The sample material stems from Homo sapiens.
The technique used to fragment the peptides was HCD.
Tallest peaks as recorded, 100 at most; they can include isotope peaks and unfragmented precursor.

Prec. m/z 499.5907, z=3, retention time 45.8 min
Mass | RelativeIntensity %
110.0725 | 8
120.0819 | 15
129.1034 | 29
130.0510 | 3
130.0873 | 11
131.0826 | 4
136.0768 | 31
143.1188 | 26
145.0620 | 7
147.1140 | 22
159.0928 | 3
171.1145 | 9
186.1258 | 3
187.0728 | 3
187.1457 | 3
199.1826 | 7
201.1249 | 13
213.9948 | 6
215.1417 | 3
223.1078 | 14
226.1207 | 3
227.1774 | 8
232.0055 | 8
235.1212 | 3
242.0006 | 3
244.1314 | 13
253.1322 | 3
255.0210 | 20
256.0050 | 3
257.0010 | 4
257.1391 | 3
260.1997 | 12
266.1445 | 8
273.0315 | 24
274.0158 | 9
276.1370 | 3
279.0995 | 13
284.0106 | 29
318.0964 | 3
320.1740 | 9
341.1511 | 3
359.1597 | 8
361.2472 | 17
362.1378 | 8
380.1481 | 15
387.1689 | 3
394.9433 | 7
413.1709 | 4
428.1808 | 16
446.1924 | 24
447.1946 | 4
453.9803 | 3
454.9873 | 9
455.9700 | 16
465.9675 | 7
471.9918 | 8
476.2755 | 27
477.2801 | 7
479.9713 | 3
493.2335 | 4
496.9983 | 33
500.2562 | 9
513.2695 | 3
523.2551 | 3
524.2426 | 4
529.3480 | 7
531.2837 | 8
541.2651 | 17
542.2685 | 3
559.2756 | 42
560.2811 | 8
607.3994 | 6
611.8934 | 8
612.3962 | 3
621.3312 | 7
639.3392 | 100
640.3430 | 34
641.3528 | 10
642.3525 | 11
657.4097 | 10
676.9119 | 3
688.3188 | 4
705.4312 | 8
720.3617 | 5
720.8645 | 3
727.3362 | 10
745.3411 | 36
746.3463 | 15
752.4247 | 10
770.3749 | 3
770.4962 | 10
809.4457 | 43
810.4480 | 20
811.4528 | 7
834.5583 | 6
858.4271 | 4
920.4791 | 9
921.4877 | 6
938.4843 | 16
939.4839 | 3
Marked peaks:
m/z 129.1034: y1-H2O
m/z 130.0873: y1-NH3
m/z 136.0768: immonium Y
m/z 143.1188: int GI-CO
m/z 147.1140: y1
m/z 171.1145: int GI
m/z 187.0728: int EG
m/z 187.1457: int TL-CO
m/z 201.1249: int SI
m/z 215.1417: int TL
m/z 226.1207: b2-H2O
m/z 244.1314: b2
m/z 260.1997: y2
m/z 279.0995: int YD
m/z 318.0964: int DDS
m/z 320.1740: y5²⁺
m/z 341.1511: b3-H2O
m/z 359.1597: b3
m/z 361.2472: y3
m/z 362.1378: int YDT-H2O
m/z 380.1481: int YDT
m/z 428.1808: b4-H2O
m/z 446.1924: b4
m/z 447.1946: b4+i
m/z 476.2755: y4
m/z 477.2801: y4+i
m/z 493.2335: int IYDT
m/z 531.2837: a5
m/z 541.2651: b5-H2O
m/z 542.2685: b5-H2O+i
m/z 559.2756: b5
m/z 560.2811: b5+i
m/z 621.3312: y5-H2O
m/z 639.3392: y5
m/z 640.3430: y5+i
m/z 688.3188: b6
m/z 727.3362: b7-H2O
m/z 745.3411: b7
m/z 746.3463: b7+i
m/z 752.4247: y6
m/z 809.4457: y7
m/z 810.4480: y7+i
m/z 811.4528: y7+2i
m/z 858.4271: b8
m/z 920.4791: y8-H2O
m/z 921.4877: y8-H2O+i
m/z 938.4843: y8
m/z 939.4839: y8+i
Rank 1: KDDSIEGIYDTLK
Reliability: 99%
Formula: C65H105N15O25 | Precursor error: +6.4 ppm | Cleavages seen: 11 of 12 | Protein match: Ribonucleoside-diphosphate reductase large subunit (RRM1, P23921) | Protein's organism: Homo sapiens